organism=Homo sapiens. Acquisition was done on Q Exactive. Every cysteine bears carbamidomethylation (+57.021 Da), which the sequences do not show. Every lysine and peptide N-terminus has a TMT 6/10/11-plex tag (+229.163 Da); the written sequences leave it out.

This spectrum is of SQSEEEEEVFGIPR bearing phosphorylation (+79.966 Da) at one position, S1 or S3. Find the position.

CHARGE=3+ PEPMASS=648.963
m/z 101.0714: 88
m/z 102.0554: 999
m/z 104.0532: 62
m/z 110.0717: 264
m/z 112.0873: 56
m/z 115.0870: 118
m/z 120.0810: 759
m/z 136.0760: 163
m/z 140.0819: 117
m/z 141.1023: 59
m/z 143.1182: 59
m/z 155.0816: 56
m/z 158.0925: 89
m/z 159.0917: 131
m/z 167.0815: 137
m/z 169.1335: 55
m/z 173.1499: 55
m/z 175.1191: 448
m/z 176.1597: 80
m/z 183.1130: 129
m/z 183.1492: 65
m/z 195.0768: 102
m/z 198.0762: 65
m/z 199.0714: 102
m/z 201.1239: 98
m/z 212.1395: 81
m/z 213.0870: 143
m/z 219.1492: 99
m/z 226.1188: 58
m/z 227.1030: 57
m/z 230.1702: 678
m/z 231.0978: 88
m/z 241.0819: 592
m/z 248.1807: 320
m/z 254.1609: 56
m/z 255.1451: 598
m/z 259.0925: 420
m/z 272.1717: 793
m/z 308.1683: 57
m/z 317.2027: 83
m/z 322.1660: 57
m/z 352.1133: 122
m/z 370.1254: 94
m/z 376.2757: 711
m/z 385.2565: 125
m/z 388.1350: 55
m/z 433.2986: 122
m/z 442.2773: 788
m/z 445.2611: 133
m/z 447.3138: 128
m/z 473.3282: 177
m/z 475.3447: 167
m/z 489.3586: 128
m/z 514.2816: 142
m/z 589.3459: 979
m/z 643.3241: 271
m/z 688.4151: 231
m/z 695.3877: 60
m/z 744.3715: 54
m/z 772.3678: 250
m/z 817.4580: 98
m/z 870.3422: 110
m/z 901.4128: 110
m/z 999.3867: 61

Assigned site S3: SQS(ph)EEEEEVFGIPR. b1+ at 317.2027 and b2+ at 445.2611 can be explained by S3 but not by S1.

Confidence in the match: secure, 99%
Fragment ions: Imm-Q = 101.0714, Imm-E = 102.0554, Imm-R-NH3 = 112.0873, Imm-F = 120.0810, y1-NH3+ = 158.0925, y1+ = 175.1191, intact tag = 230.1702, int EE-CO = 231.0978, int EE-H2O = 241.0819, y2-H2O+ = 254.1609, y2-NH3+ = 255.1451, int EE = 259.0925, y2+ = 272.1717, b1+ = 317.2027, int EEE-H2O = 370.1254, y3+ = 385.2565, int EEE = 388.1350, y4+ = 442.2773, b2+ = 445.2611, b3-H3PO4+ = 514.2816, y5+ = 589.3459, b4-H3PO4+ = 643.3241, y6+ = 688.4151, b5-H3PO4+ = 772.3678, y7+ = 817.4580, b5+ = 870.3422, b6-H3PO4+ = 901.4128, b6+ = 999.3867